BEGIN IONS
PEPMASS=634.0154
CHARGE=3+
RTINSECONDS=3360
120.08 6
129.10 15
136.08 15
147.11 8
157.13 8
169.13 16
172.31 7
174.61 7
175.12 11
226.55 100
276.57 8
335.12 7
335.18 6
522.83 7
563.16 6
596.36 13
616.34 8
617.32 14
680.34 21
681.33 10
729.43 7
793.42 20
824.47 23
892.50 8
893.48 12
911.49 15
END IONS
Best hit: RPSAAILDSPVIGM[+15.9949]TSIR
Estimated confidence: 0.90
PTMs: oxidation on M14 | Formula: C81H142N24O26S | Calculated mass: 1899.0248 Da | Cleavages seen: 7 of 17 | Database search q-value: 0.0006 | Observed mass: 1899.024 Da | Order not fixed by the main ion series: R1-I6, L7-D8, G13-I17
Assigned peaks:
175.12  y1
596.36  b6
616.34  y6-CH4SO
680.34  y6
793.42  y7
824.47  b8
892.50  y8
893.48  b9-H2O
911.49  b9

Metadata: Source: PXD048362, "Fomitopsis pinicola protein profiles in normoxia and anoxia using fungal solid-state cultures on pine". The biological source of the sample is Fomitopsis pinicola. The protein sample was treated with trypsin for digestion. MS instrument: Orbitrap Exploris 480.